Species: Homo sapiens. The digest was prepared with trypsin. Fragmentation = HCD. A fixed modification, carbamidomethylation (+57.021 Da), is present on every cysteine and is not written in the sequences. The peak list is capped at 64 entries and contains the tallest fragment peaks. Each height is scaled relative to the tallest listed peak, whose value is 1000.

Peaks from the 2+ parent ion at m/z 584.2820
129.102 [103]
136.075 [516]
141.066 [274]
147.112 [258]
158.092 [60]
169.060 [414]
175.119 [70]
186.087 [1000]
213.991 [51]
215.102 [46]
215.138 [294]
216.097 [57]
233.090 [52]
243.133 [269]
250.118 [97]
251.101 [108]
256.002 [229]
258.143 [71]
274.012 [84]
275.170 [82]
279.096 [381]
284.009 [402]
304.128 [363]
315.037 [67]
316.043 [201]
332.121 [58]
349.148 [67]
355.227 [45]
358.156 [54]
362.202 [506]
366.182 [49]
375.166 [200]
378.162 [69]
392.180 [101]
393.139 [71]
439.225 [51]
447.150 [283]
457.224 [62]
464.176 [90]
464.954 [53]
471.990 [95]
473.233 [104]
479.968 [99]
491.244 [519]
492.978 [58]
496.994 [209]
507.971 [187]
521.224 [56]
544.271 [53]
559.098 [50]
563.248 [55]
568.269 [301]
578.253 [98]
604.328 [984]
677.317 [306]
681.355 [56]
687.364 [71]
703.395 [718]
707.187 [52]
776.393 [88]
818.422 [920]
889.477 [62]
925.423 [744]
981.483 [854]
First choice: ANYDVLESQK isolated at M+1
Confidence in the match: fairly confident
Calculated mass: 1165.5615 Da
Taxon: Homo sapiens
Ion assignments:
- 147.112: y1
- 275.170: y2
- 362.202: y3
- 491.244: y4
- 604.328: y5
- 703.395: y6
- 818.422: y7
- 981.483: y8
- 186.087: b2
- 349.148: b3
- 464.176: b4
- 563.248: b5
- 129.102: y1-H2O
- 258.143: y2-NH3
- 473.233: y4-H2O
- 169.060: b2-NH3
- 332.121: b3-NH3
- 447.150: b4-NH3
- 158.092: a2
- 215.102: internal-DV
- 215.138: internal-LE-CO
- 216.097: internal-SQ
- 243.133: internal-LE
- 251.101: internal-YD-CO
- 279.096: internal-YD
- 378.162: internal-YDV
- 393.139: internal-NYD
- 136.075: Imm-Y